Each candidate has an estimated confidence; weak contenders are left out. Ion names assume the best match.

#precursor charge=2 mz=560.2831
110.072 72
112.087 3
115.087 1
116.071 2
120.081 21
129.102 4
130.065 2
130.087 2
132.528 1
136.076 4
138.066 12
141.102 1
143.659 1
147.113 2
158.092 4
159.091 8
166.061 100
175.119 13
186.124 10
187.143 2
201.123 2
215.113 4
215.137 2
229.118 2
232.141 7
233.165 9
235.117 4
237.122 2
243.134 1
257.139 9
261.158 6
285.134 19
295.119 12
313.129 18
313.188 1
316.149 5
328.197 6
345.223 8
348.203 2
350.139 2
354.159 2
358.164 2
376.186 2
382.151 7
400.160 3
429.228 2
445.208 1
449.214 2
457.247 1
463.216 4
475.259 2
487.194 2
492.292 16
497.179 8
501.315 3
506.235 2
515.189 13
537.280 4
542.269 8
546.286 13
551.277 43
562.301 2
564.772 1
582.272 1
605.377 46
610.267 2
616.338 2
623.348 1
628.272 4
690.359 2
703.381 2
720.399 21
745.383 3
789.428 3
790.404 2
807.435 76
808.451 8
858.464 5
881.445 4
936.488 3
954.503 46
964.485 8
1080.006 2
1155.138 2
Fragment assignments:
175.119	y(1)
232.141	y(2)
345.223	y(3)
492.292	y(4)
605.377	y(5)
720.399	y(6)
807.435	y(7)
954.503	y(8)
166.061	b(1)
313.129	b(2)
400.160	b(3)
515.189	b(4)
628.272	b(5)
158.092	y(1)-NH3
215.113	y(2)-NH3
328.197	y(3)-NH3
703.381	y(6)-NH3
789.428	y(7)-H2O
790.404	y(7)-NH3
936.488	y(8)-H2O
295.119	b(2)-H2O
382.151	b(3)-H2O
497.179	b(4)-H2O
610.267	b(5)-H2O
138.066	a(1)
285.134	a(2)
487.194	a(4)
551.277	prec-H2O(2+)
201.123	int(DI-CO)
229.118	int(DI)
233.165	int(IF-CO)
261.158	int(IF)
316.149	int(SDI)
376.186	int(DIF)
463.216	int(FSDI)
110.072	imm H
112.087	imm R-NH3
120.081	imm F
Peptide matches:
#1 [Formyl]-HFSDIFLGR | 0.90
Monoisotopic mass: 1118.5509 Da | Error: +0.7 ppm | Measured neutral mass: 1118.552 Da | Stretches of unproven order: none

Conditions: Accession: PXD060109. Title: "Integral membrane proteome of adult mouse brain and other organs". organism=Mus musculus. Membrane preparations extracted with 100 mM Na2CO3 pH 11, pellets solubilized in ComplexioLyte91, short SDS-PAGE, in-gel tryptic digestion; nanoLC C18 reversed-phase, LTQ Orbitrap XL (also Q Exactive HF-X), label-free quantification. The sample: genotype: wild type; material: spleen; extract: integral membrane fraction (carbonate-extracted); time: adult. The proteins underwent trypsin digestion.